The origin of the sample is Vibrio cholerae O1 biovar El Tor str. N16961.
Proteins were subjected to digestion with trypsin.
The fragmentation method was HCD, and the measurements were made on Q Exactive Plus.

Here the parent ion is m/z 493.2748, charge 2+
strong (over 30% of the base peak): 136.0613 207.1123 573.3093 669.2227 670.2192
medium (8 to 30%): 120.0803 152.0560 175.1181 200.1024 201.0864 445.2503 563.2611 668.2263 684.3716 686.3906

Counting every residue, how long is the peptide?
9 amino acid residues.

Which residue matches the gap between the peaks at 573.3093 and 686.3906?
Taking the difference yields 113.0813, in agreement with leucine or isoleucine (L/I), residue mass 113.0841.

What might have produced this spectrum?
EAVIQAAQR
Confidence: 99%

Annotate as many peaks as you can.
y1	175.1181
b2	201.0864
y4	445.2503
y5	573.3093
y6	686.3906